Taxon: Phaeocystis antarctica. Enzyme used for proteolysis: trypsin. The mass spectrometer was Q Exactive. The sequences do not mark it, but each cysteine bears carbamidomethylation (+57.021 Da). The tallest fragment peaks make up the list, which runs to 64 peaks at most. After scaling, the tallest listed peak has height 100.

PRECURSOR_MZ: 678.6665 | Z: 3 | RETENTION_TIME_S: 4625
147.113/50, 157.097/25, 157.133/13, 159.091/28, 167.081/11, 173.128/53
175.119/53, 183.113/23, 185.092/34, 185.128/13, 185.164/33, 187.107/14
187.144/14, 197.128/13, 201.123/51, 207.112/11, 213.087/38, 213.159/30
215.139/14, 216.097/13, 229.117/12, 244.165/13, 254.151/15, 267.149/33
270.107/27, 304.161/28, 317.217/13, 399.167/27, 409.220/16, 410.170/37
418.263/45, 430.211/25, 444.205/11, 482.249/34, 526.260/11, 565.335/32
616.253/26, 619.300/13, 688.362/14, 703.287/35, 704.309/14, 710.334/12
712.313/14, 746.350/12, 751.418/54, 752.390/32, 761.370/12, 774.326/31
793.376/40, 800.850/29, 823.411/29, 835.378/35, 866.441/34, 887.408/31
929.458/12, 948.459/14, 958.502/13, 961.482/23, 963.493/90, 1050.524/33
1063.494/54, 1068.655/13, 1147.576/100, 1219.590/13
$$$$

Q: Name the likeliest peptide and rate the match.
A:
  ISAIHM[+15.9949]M[+15.9949]APSPDWFTGIK, 99%

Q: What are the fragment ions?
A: 1147.576 is y10, 963.493 is y8, 751.418 is y6, 173.128 is a2, 201.123 is b2, 147.113 is y1, 418.263 is y4, 213.087 is internal-PD, 185.092 is internal-PS, 482.249 is y8^2, 866.441 is y7, 1050.524 is y9, 565.335 is y5, 887.408 is b8, 823.411 is b8-CH4SO, 159.091 is imm(W), 399.167 is internal-PDW, 157.097 is internal-PS-CO, 183.113 is b2-H2O, 409.220 is internal-SAIH, 254.151 is b3-H2O, 244.165 is a3, 317.217 is y3, 157.133 is internal-AI-CO, 185.128 is internal-AI, 444.205 is b8^2, 167.081 is internal-PS-H2O

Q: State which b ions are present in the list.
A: b2 and b8.

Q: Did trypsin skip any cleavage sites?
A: Zero.